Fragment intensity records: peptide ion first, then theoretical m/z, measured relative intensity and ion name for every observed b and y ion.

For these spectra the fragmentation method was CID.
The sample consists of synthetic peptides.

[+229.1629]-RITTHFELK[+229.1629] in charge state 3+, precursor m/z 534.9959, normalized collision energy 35
193.6393 ... 1 = b1^2, 250.1813 ... 2 = b2^2, 300.7052 ... 2 = b3^2, 309.7048 ... 2 = y3^2, 351.2290 ... 5 = b4^2, 376.2757 ... 56 = y1, 383.2390 ... 14 = y4^2, 386.2713 ... 5 = b1
419.7585 ... 79 = b5^2, 451.7685 ... 10 = y5^2, 489.3598 ... 94 = y2, 493.2927 ... 36 = b6^2, 499.3554 ... 6 = b2, 502.2923 ... 9 = y6^2, 552.8162 ... 2 = y7^2, 557.8140 ... 100 = b7^2
600.4031 ... 24 = b3, 609.3582 ... 4 = y8^2, 614.3560 ... 29 = b8^2, 618.4024 ... 80 = y3, 701.4507 ... 11 = b4, 765.4708 ... 61 = y4, 838.5096 ... 19 = b5, 902.5297 ... 5 = y5
985.5781 ... 2 = b6, 1003.5774 ... 1 = y6, 1114.6206 ... 2 = b7, 1227.7047 ... 1 = b8

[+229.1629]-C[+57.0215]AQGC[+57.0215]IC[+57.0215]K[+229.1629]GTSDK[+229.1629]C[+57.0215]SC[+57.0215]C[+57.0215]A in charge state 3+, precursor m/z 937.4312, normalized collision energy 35
390.2009 ... 6 = b1, 410.1162 ... 1 = y3, 461.2380 ... 9 = b2, 589.2966 ... 9 = b3, 608.7515 ... 2 = y8^2, 646.3180 ... 4 = b4, 657.1790 ... 3 = y5, 659.2754 ... 1 = y9^2
687.7861 ... 5 = y10^2, 718.8643 ... 21 = b8^2, 747.3750 ... 27 = b9^2, 797.8989 ... 5 = b10^2, 806.3486 ... 14 = b5, 841.4149 ... 27 = b11^2, 866.4150 ... 9 = y11^2, 898.9283 ... 100 = b12^2
919.4327 ... 75 = b6, 946.4304 ... 6 = y12^2, 1002.9724 ... 12 = y13^2, 1014.4368 ... 69 = y6, 1077.5573 ... 4 = b13^2, 1079.4634 ... 7 = b7, 1082.9878 ... 6 = y14^2, 1111.4984 ... 26 = y15^2
1129.4637 ... 6 = y7, 1157.5726 ... 8 = b14^2, 1175.5277 ... 12 = y16^2, 1201.0886 ... 3 = b15^2, 1211.0463 ... 27 = y17^2, 1216.4958 ... 8 = y8, 1281.1039 ... 14 = b16^2, 1317.5435 ... 19 = y9
1374.5649 ... 17 = y10, 1731.8229 ... 2 = y11, 1891.8535 ... 3 = y12

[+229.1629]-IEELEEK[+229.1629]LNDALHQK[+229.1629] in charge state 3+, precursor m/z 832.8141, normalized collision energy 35
321.2003 ... 10 = y3^2, 343.2543 ... 26 = b1, 376.2757 ... 61 = y1, 377.7423 ... 11 = y4^2, 413.2608 ... 9 = y5^2, 472.2969 ... 27 = b2, 504.3343 ... 66 = y2, 527.7958 ... 2 = y7^2
584.3378 ... 4 = y8^2, 601.3395 ... 42 = b3, 641.3932 ... 75 = y3, 665.3870 ... 49 = b7^2, 714.4235 ... 22 = b4, 721.9290 ... 28 = b8^2, 754.4773 ... 38 = y4, 762.9667 ... 38 = y9^2
778.9504 ... 61 = b9^2, 825.5144 ... 87 = y5, 827.4880 ... 7 = y10^2, 836.4639 ... 46 = b10^2, 843.4661 ... 30 = b5, 871.9825 ... 53 = b11^2, 892.0093 ... 9 = y11^2, 928.5245 ... 100 = b12^2
940.5413 ... 22 = y6, 948.5514 ... 22 = y12^2, 972.5087 ... 34 = b6, 997.0540 ... 57 = b13^2, 1013.0727 ... 32 = y13^2, 1054.5842 ... 24 = y7, 1061.0833 ... 23 = b14^2, 1077.5940 ... 49 = y14^2
1167.6683 ... 17 = y8, 1329.7666 ... 12 = b7, 1442.8507 ... 8 = b8, 1524.9263 ... 1 = y9, 1556.8936 ... 3 = b9, 1671.9205 ... 15 = b10, 1742.9576 ... 3 = b11, 1856.0417 ... 5 = b12
1993.1006 ... 2 = b13

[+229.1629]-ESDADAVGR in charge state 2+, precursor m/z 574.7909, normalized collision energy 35
175.1190 ... 4 = y1, 232.1404 ... 4 = y2, 331.2088 ... 5 = y3, 359.2128 ... 9 = b1, 402.2459 ... 100 = y4, 446.2448 ... 3 = b2, 517.2729 ... 2 = y5, 588.3100 ... 41 = y6
632.3089 ... 3 = b4, 703.3369 ... 1 = y7, 747.3358 ... 95 = b5, 790.3690 ... 10 = y8, 818.3729 ... 15 = b6, 917.4413 ... 12 = b7, 974.4628 ... 8 = b8

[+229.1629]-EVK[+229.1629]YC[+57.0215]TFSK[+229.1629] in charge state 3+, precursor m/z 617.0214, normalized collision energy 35
188.6415 ... 1 = y1^2, 359.2128 ... 32 = b1, 376.2757 ... 18 = y1, 408.2732 ... 33 = b3^2, 458.2812 ... 12 = b2, 463.3078 ... 39 = y2, 489.8049 ... 47 = b4^2, 569.8202 ... 68 = b5^2
610.3762 ... 50 = y3, 620.3440 ... 14 = b6^2, 693.8782 ... 32 = b7^2, 696.3915 ... 33 = y7^2, 711.4238 ... 36 = y4, 737.3942 ... 19 = b8^2, 745.9257 ... 100 = y8^2, 815.5391 ... 4 = b3
871.4545 ... 21 = y5, 978.6024 ... 3 = b4, 1034.5178 ... 15 = y6, 1138.6331 ... 2 = b5, 1239.6808 ... 2 = b6, 1386.7491 ... 2 = b7

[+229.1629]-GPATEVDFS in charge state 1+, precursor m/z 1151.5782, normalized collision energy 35
455.2816 ... 4 = b3, 556.3292 ... 6 = b4, 685.3718 ... 29 = b5, 784.4402 ... 17 = b6, 865.3938 ... 3 = y8, 899.4672 ... 100 = b7, 1046.5356 ... 33 = b8